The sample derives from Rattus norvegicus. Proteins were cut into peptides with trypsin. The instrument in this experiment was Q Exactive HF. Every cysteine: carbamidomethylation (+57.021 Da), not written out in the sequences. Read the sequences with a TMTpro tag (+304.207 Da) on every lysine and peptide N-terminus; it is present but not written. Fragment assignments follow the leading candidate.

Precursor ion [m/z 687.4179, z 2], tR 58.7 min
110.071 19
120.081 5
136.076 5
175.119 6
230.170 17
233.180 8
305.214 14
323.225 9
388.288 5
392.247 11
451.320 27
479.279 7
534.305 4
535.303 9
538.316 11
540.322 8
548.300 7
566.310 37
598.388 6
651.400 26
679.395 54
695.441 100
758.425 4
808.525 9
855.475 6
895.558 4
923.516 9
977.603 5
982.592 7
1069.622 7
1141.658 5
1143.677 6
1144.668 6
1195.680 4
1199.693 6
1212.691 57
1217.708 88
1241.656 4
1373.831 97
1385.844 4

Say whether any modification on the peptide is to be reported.
Negative.

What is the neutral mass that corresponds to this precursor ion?
1372.821 Da [(m/z − 1.00728) × 2].

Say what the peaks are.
{"imm(F)": 120.08, "whole tag": 305.21, "b1": 392.25, "y1": 451.32, "b2": 479.28, "a3": 538.32, "b3-H2O": 548.30, "b3": 566.31, "y2": 598.39, "a4": 651.40, "b4": 679.40, "y3": 695.44, "y4": 808.53, "y5": 895.56, "b6": 923.52, "y6": 982.59, "parent": 1373.83}

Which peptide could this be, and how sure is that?
- SSSLPFK	0.99

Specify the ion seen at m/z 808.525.
You are looking at y4 at m/z 808.525, which corresponds to the last 4 residues (LPFK), charge 1+.

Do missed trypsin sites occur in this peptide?
Zero.